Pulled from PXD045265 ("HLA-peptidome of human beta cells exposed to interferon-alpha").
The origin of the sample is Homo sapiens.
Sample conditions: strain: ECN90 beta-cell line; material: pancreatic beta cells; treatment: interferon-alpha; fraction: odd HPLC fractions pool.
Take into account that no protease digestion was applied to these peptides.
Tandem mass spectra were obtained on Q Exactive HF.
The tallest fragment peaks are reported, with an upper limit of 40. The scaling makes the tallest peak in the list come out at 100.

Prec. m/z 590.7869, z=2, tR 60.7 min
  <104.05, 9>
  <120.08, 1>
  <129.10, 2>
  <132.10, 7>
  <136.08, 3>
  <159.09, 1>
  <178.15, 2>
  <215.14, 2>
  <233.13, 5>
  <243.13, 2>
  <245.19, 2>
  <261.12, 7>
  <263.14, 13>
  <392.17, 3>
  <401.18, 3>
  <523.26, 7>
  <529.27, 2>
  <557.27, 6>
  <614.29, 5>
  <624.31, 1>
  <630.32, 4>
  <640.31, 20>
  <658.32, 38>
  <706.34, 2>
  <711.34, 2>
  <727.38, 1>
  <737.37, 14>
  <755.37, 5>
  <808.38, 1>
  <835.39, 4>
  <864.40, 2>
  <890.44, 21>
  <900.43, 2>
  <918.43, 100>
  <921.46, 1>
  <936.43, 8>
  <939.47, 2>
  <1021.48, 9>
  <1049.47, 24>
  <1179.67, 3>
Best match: REDGVTPYMI (very strong)
Formula: C51H81N13O17S | Monoisotopic mass: 1179.5594 Da | Error: -0.1 ppm | Explained intensity: 84% | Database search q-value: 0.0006 | From protein: Translationally-controlled tumor protein (TPT1, P13693) | Species: Homo sapiens | Measured neutral mass: 1179.559 Da | Stretches of unproven order: R1-D3, G4-V5
Marked peaks:
  <104.05, 9> <M immonium>
  <120.08, 1> <?>
  <129.10, 2> <?>
  <132.10, 7> <y1>
  <136.08, 3> <Y immonium>
  <159.09, 1> <?>
  <178.15, 2> <?>
  <215.14, 2> <?>
  <233.13, 5> <internal-PY-28>
  <243.13, 2> <?>
  <245.19, 2> <?>
  <261.12, 7> <internal-PY>
  <263.14, 13> <y2>
  <392.17, 3> <internal-PYM>
  <401.18, 3> <b3>
  <523.26, 7> <y4>
  <529.27, 2> <a5>
  <557.27, 6> <b5>
  <614.29, 5> <?>
  <624.31, 1> <y5>
  <630.32, 4> <a6>
  <640.31, 20> <b6-18>
  <658.32, 38> <b6>
  <706.34, 2> <?>
  <711.34, 2> <?>
  <727.38, 1> <a7>
  <737.37, 14> <?>
  <755.37, 5> <b7>
  <808.38, 1> <?>
  <835.39, 4> <?>
  <864.40, 2> <?>
  <890.44, 21> <a8>
  <900.43, 2> <b8-18>
  <918.43, 100> <b8>
  <921.46, 1> <?>
  <936.43, 8> <?>
  <939.47, 2> <?>
  <1021.48, 9> <a9>
  <1049.47, 24> <b9>
  <1179.67, 3> <?>